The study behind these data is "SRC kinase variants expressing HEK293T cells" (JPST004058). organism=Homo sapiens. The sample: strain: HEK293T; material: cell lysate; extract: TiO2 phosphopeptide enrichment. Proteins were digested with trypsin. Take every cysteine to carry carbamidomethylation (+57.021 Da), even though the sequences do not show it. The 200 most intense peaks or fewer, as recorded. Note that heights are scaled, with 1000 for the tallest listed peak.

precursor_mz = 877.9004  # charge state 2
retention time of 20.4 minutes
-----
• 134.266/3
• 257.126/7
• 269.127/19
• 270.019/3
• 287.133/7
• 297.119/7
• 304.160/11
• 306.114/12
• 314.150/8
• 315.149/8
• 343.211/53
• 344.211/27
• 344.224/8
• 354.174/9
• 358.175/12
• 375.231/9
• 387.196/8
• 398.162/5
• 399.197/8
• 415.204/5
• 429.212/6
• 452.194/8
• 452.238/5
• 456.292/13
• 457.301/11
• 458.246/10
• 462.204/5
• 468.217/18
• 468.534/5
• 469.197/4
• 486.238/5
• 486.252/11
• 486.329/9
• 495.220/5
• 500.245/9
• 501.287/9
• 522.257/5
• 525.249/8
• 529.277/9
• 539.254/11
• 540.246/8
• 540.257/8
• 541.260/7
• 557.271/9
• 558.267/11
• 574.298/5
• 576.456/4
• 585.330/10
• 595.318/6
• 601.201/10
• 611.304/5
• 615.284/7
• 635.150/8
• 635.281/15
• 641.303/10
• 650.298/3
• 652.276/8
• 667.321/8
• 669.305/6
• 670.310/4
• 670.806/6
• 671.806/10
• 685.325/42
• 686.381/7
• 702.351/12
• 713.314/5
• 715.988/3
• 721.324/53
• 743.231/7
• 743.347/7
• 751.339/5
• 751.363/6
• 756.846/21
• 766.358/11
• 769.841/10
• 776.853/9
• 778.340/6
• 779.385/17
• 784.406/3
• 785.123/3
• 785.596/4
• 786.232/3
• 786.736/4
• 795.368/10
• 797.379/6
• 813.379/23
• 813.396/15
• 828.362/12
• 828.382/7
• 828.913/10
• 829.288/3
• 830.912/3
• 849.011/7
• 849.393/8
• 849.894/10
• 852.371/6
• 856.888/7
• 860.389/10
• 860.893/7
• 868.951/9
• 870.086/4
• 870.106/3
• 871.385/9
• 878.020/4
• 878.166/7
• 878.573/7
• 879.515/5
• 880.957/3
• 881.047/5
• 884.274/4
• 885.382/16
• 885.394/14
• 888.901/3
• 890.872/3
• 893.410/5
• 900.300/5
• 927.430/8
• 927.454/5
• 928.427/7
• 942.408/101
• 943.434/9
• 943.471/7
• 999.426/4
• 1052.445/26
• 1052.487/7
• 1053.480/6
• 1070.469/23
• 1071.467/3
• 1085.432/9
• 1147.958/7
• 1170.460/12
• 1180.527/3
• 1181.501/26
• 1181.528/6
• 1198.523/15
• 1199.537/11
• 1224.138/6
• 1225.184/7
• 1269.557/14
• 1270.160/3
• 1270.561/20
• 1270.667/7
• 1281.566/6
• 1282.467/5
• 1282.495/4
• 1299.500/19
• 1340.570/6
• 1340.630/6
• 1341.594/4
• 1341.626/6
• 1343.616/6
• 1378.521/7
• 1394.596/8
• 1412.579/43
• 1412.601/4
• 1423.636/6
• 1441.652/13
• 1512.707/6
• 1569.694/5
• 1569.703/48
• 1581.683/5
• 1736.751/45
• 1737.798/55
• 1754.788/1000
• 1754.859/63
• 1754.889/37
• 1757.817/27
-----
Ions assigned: {"343.211": "y3+ +PAR", "456.292": "y4+ +I", "585.330": "y5+ +E", "828.362": "y6+ +Y(+79.97)", "885.382": "y7+ +G", "942.408": "y8+ +G", "1070.469": "y9+ +Q", "1198.523": "y10+ +Q", "1269.557": "y11+ +A", "635.281": "y11++", "670.806": "y12++ +A", "1441.652": "y13+ +T", "721.324": "y13++", "756.846": "y14++ +A", "1569.703": "y15+ +G", "849.393": "y16++ +Q", "314.150": "b4+", "486.238": "b6+ +TA", "557.271": "b7+ +A", "685.325": "b8+ +Q", "813.379": "b9+ +Q", "927.430": "b11+ +GG", "1170.460": "b12+ +Y(+79.97)", "1299.500": "b13+ +E", "1412.579": "b14+ +I", "1052.445": "y9-H2O+", "1180.527": "y10-H2O+", "1181.501": "y10-NH3+", "1423.636": "y13-H2O+", "776.853": "y15-NH3++", "297.119": "b4-NH3+", "398.162": "b5-NH3+", "468.217": "b6-H2O+", "469.197": "b6-NH3+", "539.254": "b7-H2O+", "540.246": "b7-NH3+", "667.321": "b8-H2O+", "795.368": "b9-H2O+", "1282.467": "b13-NH3+", "828.913": "p-H3PO4++", "1754.788": "p+", "257.126": "int. QGA", "399.197": "int. AAQQ", "344.211": "y3+ iso1", "540.257": "b7-H2O+ iso1", "849.894": "y16++ iso1", "928.427": "b11+ iso1", "1071.467": "y9+ iso1", "1270.561": "y11+ iso1"}
Assignment: GQGATAAQQGGY(+79.97)EIPAR - confident, 99%
Formula: C70H112N23O28P
Calculated monoisotopic mass: 1753.7785 Da
Error: +4.4 ppm
Explained intensity: 65%
Bond coverage: 14 of 16
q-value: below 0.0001
From protein: Kinesin light chain 4 (KLC4, Q9NSK0)
Organism: Homo sapiens